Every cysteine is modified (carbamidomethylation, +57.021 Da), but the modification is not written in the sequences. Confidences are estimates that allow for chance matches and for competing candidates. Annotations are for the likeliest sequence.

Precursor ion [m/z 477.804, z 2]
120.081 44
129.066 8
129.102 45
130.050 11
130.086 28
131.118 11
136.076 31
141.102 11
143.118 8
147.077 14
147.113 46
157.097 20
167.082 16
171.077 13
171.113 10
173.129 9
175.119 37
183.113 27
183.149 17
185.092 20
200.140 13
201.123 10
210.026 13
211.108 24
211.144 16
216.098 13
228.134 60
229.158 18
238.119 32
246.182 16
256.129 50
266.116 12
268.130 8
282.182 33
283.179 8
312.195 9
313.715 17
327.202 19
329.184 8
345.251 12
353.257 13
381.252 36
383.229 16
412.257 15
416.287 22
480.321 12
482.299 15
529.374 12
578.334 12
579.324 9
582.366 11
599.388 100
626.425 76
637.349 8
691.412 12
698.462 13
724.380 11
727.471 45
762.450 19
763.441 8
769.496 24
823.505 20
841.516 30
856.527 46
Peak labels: 147.113 [y1 +K]; 246.182 [y2 +V]; 345.251 [y3 +V]; 416.287 [y4 +A]; 529.374 [y5 +L]; 626.425 [y6 +P]; 313.715 [y6^2]; 727.471 [y7 +T]; 841.516 [y8 +N]; 228.134 [b2 +IN]; 329.184 [b3 +T]; 129.102 [y1-H2O]; 130.086 [y1-NH3]; 229.158 [y2-NH3]; 823.505 [y8-H2O]; 412.257 [y8-H2O^2]; 211.108 [b2-NH3]; 691.412 [b7-H2O]; 200.140 [a2]; 282.182 [internal PLA]; 312.195 [internal TPL]; 381.252 [internal PLAV]; 383.229 [internal TPLA]; 480.321 [internal PLAVV]
Sequence: INTPLAVVK - 50%; alternatively LNTPLAVVK - 50%
Precursor neutral mass: 953.593 Da

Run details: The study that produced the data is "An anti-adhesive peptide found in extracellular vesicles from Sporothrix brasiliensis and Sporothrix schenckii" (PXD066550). Biological source: Sporothrix sp. EVs lyophilized, bead-lysed in 8 M urea, reduced (DTT), alkylated (iodoacetamide), trypsin-digested, stage-tip desalted; nanoLC C18 90-min gradient on Orbitrap Exploris 480, DDA with HCD. The digestion used trypsin. Mass spectrometer: Orbitrap Exploris 480. Fragmentation method: HCD.